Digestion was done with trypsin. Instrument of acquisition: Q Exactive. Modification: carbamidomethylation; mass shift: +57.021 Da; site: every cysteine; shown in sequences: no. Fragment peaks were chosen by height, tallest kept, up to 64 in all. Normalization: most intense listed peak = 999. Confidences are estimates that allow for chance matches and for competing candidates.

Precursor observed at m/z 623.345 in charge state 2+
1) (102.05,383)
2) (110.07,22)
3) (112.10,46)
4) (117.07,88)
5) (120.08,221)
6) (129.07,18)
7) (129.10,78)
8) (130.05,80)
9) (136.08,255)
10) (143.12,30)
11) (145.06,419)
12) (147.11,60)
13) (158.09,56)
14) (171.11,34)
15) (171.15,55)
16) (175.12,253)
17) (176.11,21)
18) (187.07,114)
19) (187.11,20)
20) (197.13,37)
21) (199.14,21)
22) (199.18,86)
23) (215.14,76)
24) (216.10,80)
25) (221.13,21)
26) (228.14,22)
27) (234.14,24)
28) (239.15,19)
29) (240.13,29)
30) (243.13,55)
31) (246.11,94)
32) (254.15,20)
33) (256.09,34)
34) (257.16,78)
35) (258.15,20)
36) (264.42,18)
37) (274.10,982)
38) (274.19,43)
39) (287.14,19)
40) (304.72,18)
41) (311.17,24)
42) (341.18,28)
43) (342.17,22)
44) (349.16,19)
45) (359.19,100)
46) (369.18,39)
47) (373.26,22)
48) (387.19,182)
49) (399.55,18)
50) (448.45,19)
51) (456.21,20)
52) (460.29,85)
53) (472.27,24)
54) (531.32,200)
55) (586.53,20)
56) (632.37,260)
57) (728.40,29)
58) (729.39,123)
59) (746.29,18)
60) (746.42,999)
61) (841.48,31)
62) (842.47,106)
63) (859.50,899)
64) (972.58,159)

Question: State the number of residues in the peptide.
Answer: 12 amino acid residues.

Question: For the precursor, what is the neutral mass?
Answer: The value is 1244.675 Da, the product of (m/z − 1.00728) and 2.

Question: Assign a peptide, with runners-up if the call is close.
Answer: SGEILNTASVVR, probability 0.99

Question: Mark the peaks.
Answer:
a2 117.07
b2 145.06
y1-NH3 158.09
internal-VV-CO 171.15
y1 175.12
internal-GE 187.07
internal-SV 187.11
internal-VV 199.14
internal-EI-CO 215.14
internal-NT 216.10
internal-LN 228.14
internal-ASV-H2O 240.13
internal-EI 243.13
a3 246.11
b3-H2O 256.09
y2-NH3 257.16
internal-ASV 258.15
b3 274.10
y2 274.19
internal-NTA 287.14
a4 359.19
b4-H2O 369.18
y3 373.26
b4 387.19
y4 460.29
y5 531.32
y6 632.37
y7-H2O 728.40
y7-NH3 729.39
y7 746.42
y8-H2O 841.48
y8-NH3 842.47
y8 859.50
y9 972.58